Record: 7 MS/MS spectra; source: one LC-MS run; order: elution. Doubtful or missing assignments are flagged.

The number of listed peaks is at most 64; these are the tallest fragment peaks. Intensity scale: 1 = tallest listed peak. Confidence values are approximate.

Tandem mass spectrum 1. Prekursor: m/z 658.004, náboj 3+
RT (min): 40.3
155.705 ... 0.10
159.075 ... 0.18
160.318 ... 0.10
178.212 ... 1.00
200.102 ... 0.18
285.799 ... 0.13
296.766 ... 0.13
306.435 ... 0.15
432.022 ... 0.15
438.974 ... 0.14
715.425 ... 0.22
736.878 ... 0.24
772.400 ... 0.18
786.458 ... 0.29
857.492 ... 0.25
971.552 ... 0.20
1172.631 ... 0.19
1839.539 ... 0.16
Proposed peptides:
1. SAAQAAAQTNSNAAGK[GG]QLR - 90%
Formula: C78H134N30O30 | Theoretical neutral mass: 1970.9882 Da | Explained intensity: 48% | Bond coverage: 8 of 18 | Source protein: SERPINE1 mRNA-binding protein 1 (SERBP1, Q8NC51)
Annotation: 786.458 = y(6); 857.492 = y(7); 736.878 = y(13)^2+; 715.425 = y(5); 971.552 = y(8); 1172.631 = y(10); 200.102 = internal AQ; 772.400 = y(14)^2+; 159.075 = b(2)

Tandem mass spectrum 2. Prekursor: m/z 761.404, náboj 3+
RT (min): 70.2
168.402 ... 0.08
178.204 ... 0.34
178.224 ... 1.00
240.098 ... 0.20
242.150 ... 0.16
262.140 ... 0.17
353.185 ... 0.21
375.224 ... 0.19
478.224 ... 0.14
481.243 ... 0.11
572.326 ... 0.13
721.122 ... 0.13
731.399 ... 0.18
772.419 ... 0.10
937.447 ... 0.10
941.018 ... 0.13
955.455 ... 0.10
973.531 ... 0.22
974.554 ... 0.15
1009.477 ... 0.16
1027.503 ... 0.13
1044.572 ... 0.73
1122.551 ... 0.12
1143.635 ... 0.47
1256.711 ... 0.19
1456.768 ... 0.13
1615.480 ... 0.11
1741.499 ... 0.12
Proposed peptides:
1. QQLQQAEEALVAK[GG]QEVIDK - 90%
Formula: C97H164N28O35 | Theoretical neutral mass: 2281.1914 Da | Explained intensity: 57% | Bond coverage: 8 of 18 | Source protein: NF-kappa-B essential modulator (IKBKG, Q9Y6K9)
Annotation: 1044.572 = y(8); 1143.635 = y(9); 973.531 = y(7); 353.185 = b(3)-NH3; 240.098 = b(2)-NH3; 1256.711 = y(10); 375.224 = y(3); 731.399 = y(6); 262.140 = y(2); 242.150 = internal QL; 1009.477 = b(9)-NH3; 572.326 = y(9)^2+; 1122.551 = b(10)-NH3; 481.243 = b(4)-NH3; 937.447 = b(8)-H2O; 955.455 = b(8)

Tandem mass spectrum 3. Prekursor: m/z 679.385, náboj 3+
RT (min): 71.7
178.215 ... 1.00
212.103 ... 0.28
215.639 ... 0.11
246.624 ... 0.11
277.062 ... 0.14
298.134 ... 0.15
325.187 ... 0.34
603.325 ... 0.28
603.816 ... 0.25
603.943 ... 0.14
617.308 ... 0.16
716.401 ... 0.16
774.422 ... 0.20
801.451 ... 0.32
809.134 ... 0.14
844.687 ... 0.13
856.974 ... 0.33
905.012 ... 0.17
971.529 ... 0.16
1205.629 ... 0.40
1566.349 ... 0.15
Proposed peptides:
1. TFKQRYPGQVILK[GG]STR - 60%
Annotation: 1205.629 = b(10); 603.325 = b(10)^2+; 716.401 = b(12)^2+

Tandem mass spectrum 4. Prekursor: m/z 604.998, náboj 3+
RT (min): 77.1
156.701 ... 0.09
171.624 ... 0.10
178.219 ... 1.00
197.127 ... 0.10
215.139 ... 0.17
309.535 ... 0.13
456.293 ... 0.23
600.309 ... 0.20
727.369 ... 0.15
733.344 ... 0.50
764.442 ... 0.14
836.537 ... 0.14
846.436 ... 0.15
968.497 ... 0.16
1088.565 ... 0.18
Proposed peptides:
1. ELAVLAQK[GG]IGFC[Carbamidomethyl]PPR - 60%
Annotation: 733.344 = y(6); 600.309 = y(9)-NH3^2+; 1088.565 = y(8); 215.139 = a(2); 846.436 = y(7)

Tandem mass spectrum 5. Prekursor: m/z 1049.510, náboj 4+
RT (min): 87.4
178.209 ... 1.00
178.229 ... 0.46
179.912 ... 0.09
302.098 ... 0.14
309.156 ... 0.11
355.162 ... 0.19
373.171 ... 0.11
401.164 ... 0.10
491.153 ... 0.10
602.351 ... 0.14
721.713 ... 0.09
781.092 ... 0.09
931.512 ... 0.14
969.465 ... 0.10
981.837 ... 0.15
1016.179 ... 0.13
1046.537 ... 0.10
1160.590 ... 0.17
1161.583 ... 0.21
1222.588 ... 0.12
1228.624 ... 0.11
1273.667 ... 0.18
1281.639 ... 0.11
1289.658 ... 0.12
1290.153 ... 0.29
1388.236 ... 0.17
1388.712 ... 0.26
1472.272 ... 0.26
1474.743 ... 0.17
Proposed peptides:
1. EGDVLSNC[Carbamidomethyl]EFTPAPTPQEHLTK[GG]NLELNDDTILNDIK - 90%
Formula: C179H284N48O66S | Theoretical neutral mass: 4194.0063 Da | Explained intensity: 40% | Bond coverage: 9 of 35 | Source protein: Tetratricopeptide repeat protein 27 (TTC27, Q6P3X3)
Annotation: 1472.272 = y(25)^2+; 1161.583 = y(10) isotope; 355.162 = internal PQE; 1273.667 = y(11); 1388.236 = y(23)^2+; 1160.590 = y(10); 981.837 = y(25)^3+; 302.098 = b(3); 602.351 = y(5); 931.512 = y(8); 373.171 = a(4); 401.164 = b(4); 1046.537 = y(9); 491.153 = internal SNC[Carbamidomethyl]E

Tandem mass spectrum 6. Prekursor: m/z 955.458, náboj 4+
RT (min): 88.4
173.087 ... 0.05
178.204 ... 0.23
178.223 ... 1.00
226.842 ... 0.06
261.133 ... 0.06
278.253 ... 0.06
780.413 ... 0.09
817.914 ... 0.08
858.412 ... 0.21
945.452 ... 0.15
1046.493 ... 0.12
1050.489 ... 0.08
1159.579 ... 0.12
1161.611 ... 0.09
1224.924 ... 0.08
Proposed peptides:
1. TSQDYQALTVHDNLAMK[GG]IC[Carbamidomethyl]NEILTSPC[Carbamidomethyl]SPEIR - 60%
Annotation: 858.412 = y(7); 945.452 = y(8); 1046.493 = y(9); 1159.579 = y(10)

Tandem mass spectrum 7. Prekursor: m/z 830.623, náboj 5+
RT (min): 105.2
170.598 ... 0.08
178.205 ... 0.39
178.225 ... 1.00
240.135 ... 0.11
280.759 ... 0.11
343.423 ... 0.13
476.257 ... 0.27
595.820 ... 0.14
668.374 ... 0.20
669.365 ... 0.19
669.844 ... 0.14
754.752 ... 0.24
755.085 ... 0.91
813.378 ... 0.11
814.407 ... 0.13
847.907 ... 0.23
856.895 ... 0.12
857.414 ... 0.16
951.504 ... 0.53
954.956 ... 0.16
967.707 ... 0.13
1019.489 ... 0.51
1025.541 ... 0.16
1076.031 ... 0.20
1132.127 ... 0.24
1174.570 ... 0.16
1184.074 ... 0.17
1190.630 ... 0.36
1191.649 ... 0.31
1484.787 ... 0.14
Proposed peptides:
1. VFEK[GG]HDQDRDGALSPVELQSLFSVFPAAPWGPELPR - 90%
Formula: C189H282N50O56 | Theoretical neutral mass: 4148.0756 Da | Explained intensity: 43% | Bond coverage: 9 of 35 | Source protein: Mitochondrial Rho GTPase 2 (RHOT2, Q8IXI1)
Annotation: 951.504 = y(8); 1019.489 = b(17)^2+; 1190.630 = y(11); 476.257 = y(8)^2+; 847.907 = b(14)-H2O^2+; 1076.031 = b(18)^2+; 668.374 = y(6); 669.365 = y(12)^2+; 1174.570 = b(20)-H2O^2+; 954.956 = b(16)^2+; 595.820 = y(11)^2+; 856.895 = b(14)^2+; 240.135 = internal PAA; 813.378 = b(13)^2+

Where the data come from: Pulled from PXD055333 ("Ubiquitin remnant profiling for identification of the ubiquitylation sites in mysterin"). The sample material stems from Homo sapiens. Conditions of this sample: strain: HEK293T; material: cells; genotype: mysterin wild type overexpression; extract: K-ε-GG ubiquitin remnant peptide enrichment. Digestion protease: trypsin. The fragmentation method was HCD, and the measurements were made on Orbitrap Fusion Lumos.